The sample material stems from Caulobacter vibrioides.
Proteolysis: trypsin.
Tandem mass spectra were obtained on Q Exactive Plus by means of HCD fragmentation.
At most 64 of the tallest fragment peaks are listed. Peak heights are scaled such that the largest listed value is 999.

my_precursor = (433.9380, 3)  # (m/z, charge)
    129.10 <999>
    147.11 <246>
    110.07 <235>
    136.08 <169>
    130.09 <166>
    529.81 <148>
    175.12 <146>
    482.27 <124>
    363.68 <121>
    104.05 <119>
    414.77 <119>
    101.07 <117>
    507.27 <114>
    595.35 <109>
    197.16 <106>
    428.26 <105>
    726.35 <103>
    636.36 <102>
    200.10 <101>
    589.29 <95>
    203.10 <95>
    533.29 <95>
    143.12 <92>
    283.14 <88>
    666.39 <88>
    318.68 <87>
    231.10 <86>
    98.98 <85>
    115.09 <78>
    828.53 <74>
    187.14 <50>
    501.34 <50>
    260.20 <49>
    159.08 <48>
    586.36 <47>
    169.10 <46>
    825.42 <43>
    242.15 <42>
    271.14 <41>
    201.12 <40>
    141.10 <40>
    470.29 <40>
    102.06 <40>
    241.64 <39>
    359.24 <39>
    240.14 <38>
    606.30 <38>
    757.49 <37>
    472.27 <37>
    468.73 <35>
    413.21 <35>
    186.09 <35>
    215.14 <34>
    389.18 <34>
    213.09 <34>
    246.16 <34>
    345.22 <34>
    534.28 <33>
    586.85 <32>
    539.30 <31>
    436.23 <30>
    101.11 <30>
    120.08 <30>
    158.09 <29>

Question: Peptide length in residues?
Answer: Peptide length = 12 residues.

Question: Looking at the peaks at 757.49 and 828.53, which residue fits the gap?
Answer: Spacing 71.04 -> alanine (A), residue mass 71.04.

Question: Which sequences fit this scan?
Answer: KLTEAGAKIQIK
Est. probability: 99%

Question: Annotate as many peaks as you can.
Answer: 101.07 imm. Q; 101.11 a1; 102.06 imm. E; 129.10 y1-H2O; 130.09 y1-NH3; 147.11 y1; 200.10 int(AGA); 260.20 y2; 414.77 y8++; 428.26 p-NH3+++; 470.29 y9-H2O++; 472.27 b4; 501.34 y4; 529.81 y10++; 586.36 y11++; 757.49 y7; 828.53 y8
Probable second peptide in the scan: VQHAAMAAQVHDDIAR (4+, m/z 433.97): 175.12 y1; 246.16 y2; 359.24 y3; 436.23 b4; 507.27 b5; 589.29 y5; 726.35 y6; 825.42 y7